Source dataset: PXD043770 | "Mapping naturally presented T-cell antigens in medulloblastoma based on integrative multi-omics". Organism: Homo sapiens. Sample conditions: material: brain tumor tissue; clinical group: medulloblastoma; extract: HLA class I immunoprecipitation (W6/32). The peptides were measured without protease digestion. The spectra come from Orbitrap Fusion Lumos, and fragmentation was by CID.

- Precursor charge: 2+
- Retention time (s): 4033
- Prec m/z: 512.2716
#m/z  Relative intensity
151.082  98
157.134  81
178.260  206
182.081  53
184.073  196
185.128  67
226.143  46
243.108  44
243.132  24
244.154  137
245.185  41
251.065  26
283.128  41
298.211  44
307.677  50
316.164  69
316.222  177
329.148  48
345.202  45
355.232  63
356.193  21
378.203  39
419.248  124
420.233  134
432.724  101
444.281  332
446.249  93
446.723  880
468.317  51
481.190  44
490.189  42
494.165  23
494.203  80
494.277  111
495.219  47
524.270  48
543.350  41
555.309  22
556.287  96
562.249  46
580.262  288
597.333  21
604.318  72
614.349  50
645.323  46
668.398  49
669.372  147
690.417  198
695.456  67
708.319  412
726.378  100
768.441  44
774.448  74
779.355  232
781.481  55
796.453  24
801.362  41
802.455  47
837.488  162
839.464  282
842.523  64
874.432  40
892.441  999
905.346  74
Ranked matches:
* YTSEVQAIL (99%)
Calculated monoisotopic mass: 1022.5284 Da; Mass error: +0.2 ppm; From protein: Fermitin family homolog 3 (FERMT3, Q86UX7); Position in protein: 466-474; Neutral mass: 1022.529 Da; Order not shown by the fragments: Y1-E4
Peak annotations:
245.185 → y2
316.222 → y3
444.281 → y4
543.350 → y5
481.190 → b4
580.262 → b5
708.319 → b6
779.355 → b7
892.441 → b8
298.211 → y3-H2O
562.249 → b5-H2O
874.432 → b8-H2O
Apparently also in the isolation window: IAAVIARFY/2 at m/z 512.30, with y1 182.081, b2 185.128, y2 329.148, b4 355.232, b5 468.317, y4 556.287, y5 669.372, b7 695.456, y6 768.441, b8 842.523